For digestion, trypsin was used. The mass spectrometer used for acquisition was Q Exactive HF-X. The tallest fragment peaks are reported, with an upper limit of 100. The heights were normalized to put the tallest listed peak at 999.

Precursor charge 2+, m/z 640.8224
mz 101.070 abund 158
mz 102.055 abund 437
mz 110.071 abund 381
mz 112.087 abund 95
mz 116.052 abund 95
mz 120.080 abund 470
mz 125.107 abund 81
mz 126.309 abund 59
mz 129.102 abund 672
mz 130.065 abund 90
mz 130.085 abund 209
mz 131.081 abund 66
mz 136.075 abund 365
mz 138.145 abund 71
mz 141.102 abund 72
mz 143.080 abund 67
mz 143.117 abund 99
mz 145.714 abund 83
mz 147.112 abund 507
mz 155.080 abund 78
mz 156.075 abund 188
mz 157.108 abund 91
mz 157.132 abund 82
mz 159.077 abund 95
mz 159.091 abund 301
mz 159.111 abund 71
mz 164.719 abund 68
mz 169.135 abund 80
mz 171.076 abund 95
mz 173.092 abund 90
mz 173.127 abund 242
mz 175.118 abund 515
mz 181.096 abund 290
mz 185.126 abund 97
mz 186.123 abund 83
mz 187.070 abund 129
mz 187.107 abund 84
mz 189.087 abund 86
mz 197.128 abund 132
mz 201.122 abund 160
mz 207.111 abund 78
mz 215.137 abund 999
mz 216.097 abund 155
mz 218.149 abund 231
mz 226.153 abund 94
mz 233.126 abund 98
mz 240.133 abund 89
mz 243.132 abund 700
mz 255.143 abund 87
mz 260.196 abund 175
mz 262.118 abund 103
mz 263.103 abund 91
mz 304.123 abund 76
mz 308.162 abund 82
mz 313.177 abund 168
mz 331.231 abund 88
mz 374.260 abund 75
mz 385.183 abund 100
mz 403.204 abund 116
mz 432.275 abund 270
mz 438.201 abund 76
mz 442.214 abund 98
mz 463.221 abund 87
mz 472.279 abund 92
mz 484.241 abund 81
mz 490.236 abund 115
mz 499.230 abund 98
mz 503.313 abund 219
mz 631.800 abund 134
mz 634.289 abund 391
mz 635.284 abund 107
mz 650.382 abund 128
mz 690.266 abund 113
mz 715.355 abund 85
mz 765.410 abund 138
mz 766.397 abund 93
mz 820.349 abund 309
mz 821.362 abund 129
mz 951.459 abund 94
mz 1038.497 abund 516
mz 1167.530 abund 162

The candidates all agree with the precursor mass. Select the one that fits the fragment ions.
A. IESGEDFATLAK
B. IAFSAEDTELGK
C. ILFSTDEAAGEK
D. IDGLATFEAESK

The answer is IESGEDFATLAK, option A. How many b and y ions match? 10 for A, 3 for B, 2 for C and 2 for D.

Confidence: very high, 99%
Matched peaks: 102.055 imm. E | 120.080 imm. F | 129.102 y1-H2O | 130.085 y1-NH3 | 147.112 y1 | 201.122 y2-NH3 | 215.137 a2 | 218.149 y2 | 243.132 b2 | 331.231 y3 | 432.275 y4 | 503.313 y5 | 631.800 p-H2O^2 | 650.382 y6 | 765.410 y7 | 951.459 y9 | 1038.497 y10 | 1167.530 y11